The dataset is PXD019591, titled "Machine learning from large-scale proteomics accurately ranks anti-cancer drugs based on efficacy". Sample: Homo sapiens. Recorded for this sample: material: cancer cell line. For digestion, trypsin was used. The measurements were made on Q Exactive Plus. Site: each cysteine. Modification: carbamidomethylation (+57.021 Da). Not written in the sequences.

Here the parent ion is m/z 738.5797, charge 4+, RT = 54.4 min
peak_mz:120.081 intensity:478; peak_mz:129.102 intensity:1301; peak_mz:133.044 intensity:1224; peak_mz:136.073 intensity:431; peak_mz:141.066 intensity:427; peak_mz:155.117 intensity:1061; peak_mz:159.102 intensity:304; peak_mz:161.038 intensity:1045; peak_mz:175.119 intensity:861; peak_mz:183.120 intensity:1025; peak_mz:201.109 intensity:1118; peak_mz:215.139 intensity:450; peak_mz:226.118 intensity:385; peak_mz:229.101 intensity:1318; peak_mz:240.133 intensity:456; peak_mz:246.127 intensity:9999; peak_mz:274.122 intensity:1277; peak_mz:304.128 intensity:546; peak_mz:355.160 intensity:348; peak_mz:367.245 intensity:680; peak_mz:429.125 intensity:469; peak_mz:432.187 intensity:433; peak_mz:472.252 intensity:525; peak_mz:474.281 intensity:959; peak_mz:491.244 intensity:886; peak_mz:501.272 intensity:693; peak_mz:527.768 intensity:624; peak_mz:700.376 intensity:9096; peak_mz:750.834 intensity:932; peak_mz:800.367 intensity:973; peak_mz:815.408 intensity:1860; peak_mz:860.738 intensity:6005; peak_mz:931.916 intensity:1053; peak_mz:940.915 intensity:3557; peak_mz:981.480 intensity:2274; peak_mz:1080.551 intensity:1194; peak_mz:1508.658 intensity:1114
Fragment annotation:
* 246.13 = a2
* 700.38 = y5
* 815.41 = y6
* 274.12 = b2
* 133.04 = a1
* 800.37 = y13-H3PO4²⁺
* 474.28 = y3
* 750.83 = y12-H3PO4²⁺
* 175.12 = y1
* 367.25 = internal PLR
* 527.77 = y8-H2O²⁺
* 472.25 = y7²⁺
* 226.12 = internal PQ
* 355.16 = internal PQE
Suggested sequence: CLPLRPQEMEVDS[+79.9663]EDEKDPEWLR [0.90]
Molecular formula: C122H192N33O46PS2; Precursor error: +0.6 ppm; Backbone bonds with an ion: 6 of 22; Protein match: Polycomb protein SUZ12 (SUZ12, Q15022); Protein's organism: Homo sapiens; Order not fixed by the main ion series: C1-L2, P3-E16, P19-E20, W21-L22